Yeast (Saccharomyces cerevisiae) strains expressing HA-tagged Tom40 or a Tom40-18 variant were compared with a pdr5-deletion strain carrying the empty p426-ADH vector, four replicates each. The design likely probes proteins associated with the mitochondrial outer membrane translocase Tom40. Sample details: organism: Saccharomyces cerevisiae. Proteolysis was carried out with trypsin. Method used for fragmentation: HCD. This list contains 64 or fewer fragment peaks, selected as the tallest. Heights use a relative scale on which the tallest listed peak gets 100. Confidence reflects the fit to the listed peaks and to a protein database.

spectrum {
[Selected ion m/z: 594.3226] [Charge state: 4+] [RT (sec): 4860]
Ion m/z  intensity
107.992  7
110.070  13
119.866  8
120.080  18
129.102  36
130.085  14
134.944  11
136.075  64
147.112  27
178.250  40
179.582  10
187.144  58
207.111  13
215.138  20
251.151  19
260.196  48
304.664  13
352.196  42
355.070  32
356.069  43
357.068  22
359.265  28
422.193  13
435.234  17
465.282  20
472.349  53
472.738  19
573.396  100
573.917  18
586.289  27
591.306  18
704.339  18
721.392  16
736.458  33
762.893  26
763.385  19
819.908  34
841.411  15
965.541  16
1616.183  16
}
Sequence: TIHLTKPTKEEMDNYTLVLK
P(correct): 99%
PTMs: none; Error: -0.0 ppm; Matched intensity: 60%; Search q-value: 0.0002; Order taken from the database: T1-I2, T5-D13
Fragment annotation:
- y1, 147.112
- y2, 260.196
- y3, 359.265
- y4, 472.349
- y5, 573.396
- y6, 736.458
- b2, 215.138
- b3, 352.196
- b4, 465.282
- b13^2, 762.893
- b14^2, 819.908
- y1-H2O, 129.102
- y1-NH3, 130.085
- a2, 187.144
- int. IH, 251.151
- immonium H, 110.070
- immonium Y, 136.075